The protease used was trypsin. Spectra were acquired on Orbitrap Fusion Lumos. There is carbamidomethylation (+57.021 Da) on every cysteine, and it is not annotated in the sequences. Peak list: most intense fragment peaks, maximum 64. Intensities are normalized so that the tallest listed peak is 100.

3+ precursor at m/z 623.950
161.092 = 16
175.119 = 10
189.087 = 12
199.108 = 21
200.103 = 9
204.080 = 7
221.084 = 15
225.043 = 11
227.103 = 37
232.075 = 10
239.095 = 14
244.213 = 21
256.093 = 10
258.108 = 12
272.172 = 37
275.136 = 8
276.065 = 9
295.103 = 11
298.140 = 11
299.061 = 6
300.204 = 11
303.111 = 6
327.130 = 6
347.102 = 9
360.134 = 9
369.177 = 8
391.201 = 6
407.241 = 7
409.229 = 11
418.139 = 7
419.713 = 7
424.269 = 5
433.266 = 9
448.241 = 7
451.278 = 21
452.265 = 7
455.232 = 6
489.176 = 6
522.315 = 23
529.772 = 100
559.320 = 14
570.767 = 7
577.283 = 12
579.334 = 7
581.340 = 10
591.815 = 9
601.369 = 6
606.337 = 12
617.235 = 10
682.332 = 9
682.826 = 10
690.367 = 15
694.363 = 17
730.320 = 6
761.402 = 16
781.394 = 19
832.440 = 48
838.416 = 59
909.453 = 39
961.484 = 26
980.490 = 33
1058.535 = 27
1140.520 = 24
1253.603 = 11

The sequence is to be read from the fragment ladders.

The neutral mass of the precursor (m/z 623.950, 3+) is 1868.828 Da.

y ladder, starting at 19.018 for water plus a proton, read from the C-terminus:
y1 175.119: +156.101 = R
y2 272.172: +97.053 = P
y3 409.229: +137.057 = H
y4 522.315: +113.086 = L/I
y6 694.363: +172.048 = a gap consistent with D + G
y7 781.394: +87.031 = S
y8 838.416: +57.022 = G
y9 909.453: +71.037 = A
y10 980.490: +71.037 = A
y11 1140.520: +160.030 = C(+57.02)
y12 1253.603: +113.083 = L/I
From the last y ion to the intact peptide (MH+): 616.23 = residues left unassigned

b series (read from the N-terminus; start 1.007, a proton):
b ion 258.108: +257.101 = a gap consistent with A + W, or C(+57.02) + P, or E + Q
b ion 418.139: +160.031 = C(+57.02)
b ion 489.176: +71.037 = A
b ion 617.235: +128.059 = Q
b ion 730.320: +113.085 = L/I

Putting the steps together: (257.101 Da)CAQLCAAGS(172.048 Da)LHPR. This is not a full sequence. Read L as L or I.

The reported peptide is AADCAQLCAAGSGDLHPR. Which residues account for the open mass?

The gap of 257.101 is AAD, calculated 257.101.
The gap of 172.048 is GD, calculated 172.048.
Peptide mass: 1868.826 Da (calculated).

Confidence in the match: 99%
Fragment annotation: y1 (175.119), internal AAG (200.103), b3 (258.108), y2 (272.172), internal CAA (303.111), internal ADC (347.102), internal CAQ (360.134), y7++ (391.201), y3 (409.229), b4 (418.139), y8++ (419.713), y9++ (455.232), b5 (489.176), y4 (522.315), y11++ (570.767), b6 (617.235), y13-H2O++ (682.332), y13-NH3++ (682.826), y6 (694.363), b7 (730.320), y7 (781.394), y8 (838.416), y9 (909.453), y10 (980.490), y11 (1140.520), y12 (1253.603)